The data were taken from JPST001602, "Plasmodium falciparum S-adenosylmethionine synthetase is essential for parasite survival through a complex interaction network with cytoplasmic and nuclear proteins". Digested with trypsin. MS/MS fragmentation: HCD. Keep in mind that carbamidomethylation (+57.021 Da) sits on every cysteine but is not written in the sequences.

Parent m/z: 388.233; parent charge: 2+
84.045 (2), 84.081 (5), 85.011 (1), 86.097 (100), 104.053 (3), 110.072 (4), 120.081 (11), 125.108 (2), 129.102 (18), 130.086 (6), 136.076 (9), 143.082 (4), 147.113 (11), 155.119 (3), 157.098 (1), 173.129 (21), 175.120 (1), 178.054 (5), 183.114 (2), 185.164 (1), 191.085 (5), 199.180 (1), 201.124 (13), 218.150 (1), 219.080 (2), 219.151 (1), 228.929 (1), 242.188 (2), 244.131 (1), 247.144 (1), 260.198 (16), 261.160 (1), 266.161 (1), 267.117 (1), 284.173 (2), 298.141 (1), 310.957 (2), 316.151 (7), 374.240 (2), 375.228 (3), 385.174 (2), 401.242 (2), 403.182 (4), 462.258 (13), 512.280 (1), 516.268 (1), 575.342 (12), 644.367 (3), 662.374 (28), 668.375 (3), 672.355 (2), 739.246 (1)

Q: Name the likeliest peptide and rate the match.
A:
* LSISDLK - 0.99

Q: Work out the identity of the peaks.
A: imm. K-17 (84.081), imm. L/I (86.097), y1-18 (129.102), y1-17 (130.086), y1 (147.113), a2 (173.129), b2-18 (183.114), b2 (201.124), y2-18 (242.188), y2 (260.198), int(ISD-18) (298.141), int(ISD) (316.151), y3 (375.228), b4 (401.242), int(SISD) (403.182), y4 (462.258), b5 (516.268), y5 (575.342), y6-18 (644.367), y6 (662.374)